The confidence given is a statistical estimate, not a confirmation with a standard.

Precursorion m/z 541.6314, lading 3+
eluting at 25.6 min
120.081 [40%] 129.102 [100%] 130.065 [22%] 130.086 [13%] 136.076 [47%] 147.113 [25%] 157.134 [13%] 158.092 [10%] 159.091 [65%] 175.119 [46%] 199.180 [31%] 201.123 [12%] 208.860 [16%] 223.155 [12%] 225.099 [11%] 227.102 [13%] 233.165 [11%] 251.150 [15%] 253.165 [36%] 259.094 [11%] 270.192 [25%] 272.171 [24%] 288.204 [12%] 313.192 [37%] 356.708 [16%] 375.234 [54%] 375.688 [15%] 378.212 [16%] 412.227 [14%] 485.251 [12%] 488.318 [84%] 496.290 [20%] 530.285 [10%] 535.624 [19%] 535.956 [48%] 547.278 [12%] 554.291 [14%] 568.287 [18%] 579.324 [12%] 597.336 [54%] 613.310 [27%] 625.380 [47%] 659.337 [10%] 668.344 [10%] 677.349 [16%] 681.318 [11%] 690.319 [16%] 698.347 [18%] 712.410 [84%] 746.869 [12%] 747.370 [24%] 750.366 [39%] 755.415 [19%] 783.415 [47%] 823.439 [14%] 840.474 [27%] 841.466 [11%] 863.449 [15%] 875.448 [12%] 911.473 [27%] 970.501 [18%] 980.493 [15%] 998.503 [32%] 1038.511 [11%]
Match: IRPETWQSHISLR
Conf.: 99%
Molecular formula: C72H115N23O20
Monoisotopic mass: 1621.8689 Da
Bonds covered: 10 of 12
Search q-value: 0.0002
Source protein: F5/8 type C domain-containing protein (pdam_00025436, A0A3M6T7X8)
Position in protein: 27-39
Order not shown by the fragments: I1-R2, P3-E4
What each peak is:
mz,ion
712.410,y6
488.318,y4
159.091,immonium W
375.234,y3
597.336,b5
535.956,parent-NH3(3+)
625.380,y5
783.415,b6
175.119,y1
313.192,y5(2+)
253.165,b2-NH3
998.503,b8
911.473,b7
840.474,y7
270.192,b2
496.290,b4
535.624,parent-H2O(3+)
755.415,a6
568.287,b9(2+)
356.708,y6(2+)
677.349,y11(2+)
980.493,b8-H2O
251.150,int HI
823.439,y7-NH3
412.227,y7-NH3(2+)
227.102,int PE
223.155,int HI-CO
288.204,y2
201.123,int IS
579.324,b5-H2O
225.099,int SH
158.092,y1-NH3
659.337,b11-H2O(2+)
668.344,b11(2+)
Probable second peptide in the scan: KLDESNALHQFYR (3+), giving y3 485.251, y4 613.310, y5 750.366, y6 863.449

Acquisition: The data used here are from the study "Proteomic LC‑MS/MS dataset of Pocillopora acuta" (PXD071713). Organism of origin: Pocillopora acuta. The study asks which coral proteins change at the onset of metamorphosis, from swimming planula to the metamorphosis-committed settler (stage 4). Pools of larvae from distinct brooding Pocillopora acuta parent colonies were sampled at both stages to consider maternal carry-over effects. Sample conditions: material: whole larvae (pool of 10); time: stage 4 settler. For digestion, trypsin was used. Instrument: Q Exactive HF; fragmentation: HCD.